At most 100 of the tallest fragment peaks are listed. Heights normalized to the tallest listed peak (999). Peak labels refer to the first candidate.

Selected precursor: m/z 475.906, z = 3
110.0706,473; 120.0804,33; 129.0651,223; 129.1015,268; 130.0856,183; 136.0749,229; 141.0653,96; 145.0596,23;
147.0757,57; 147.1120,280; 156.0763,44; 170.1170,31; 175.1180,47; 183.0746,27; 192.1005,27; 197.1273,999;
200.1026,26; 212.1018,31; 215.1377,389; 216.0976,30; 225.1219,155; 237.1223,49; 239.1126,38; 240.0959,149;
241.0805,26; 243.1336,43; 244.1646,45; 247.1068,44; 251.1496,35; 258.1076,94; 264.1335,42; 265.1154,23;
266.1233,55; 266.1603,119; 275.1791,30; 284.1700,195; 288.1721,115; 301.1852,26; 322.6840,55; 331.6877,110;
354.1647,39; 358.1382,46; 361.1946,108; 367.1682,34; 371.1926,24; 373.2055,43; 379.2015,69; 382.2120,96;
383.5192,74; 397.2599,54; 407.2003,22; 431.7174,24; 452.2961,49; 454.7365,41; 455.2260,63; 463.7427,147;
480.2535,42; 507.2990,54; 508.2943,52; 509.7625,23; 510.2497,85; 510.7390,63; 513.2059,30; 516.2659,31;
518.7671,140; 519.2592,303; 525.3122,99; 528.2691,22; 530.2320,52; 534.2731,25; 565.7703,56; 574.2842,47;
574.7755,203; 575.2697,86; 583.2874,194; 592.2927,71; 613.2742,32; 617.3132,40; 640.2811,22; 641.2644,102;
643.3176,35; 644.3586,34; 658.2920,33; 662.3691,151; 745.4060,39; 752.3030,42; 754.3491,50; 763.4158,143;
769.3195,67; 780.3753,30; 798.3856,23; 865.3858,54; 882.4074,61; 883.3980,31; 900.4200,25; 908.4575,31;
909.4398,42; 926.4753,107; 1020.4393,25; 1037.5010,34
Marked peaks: 110.0706 -> immonium H, 129.1015 -> y1-18, 130.0856 -> y1-17, 136.0749 -> immonium Y, 147.1120 -> y1, 215.1377 -> a2, 225.1219 -> b2-18, 237.1223 -> int YT-28, 239.1126 -> int TH, 240.0959 -> int EQ-18, 243.1336 -> b2, 247.1068 -> int YT-18, 251.1496 -> int LH, 258.1076 -> int EQ, 265.1154 -> int YT, 266.1233 -> int HQ, 266.1603 -> y2-18, 284.1700 -> y2, 331.6877 -> y5^2, 354.1647 -> b3-18, 367.1682 -> int THQ, 371.1926 -> int LEQ, 373.2055 -> y6-18^2, 382.2120 -> y6^2, 454.7365 -> y7-18^2, 455.2260 -> y7-17^2, 463.7427 -> y7^2, 480.2535 -> int THQL, 507.2990 -> y4-18, 516.2659 -> int HQLH, 518.7671 -> y8-18^2, 519.2592 -> y8-17^2, 525.3122 -> y4, 530.2320 -> int QYTH, 583.2874 -> y9-18^2, 592.2927 -> y9^2, 662.3691 -> y5, 745.4060 -> y6-18, 763.4158 -> y6, 926.4753 -> y7, 1037.5010 -> y8-17
Likeliest peptide: ELEQYTHQLHK [secure, 99%]
Intensity explained: 55%; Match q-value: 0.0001; Residues whose order the peaks leave open: E1-L2, E3-Q4, Q8-L9

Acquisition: Digestion: trypsin. Tandem mass spectra were obtained on Orbitrap Exploris 480 by means of HCD fragmentation.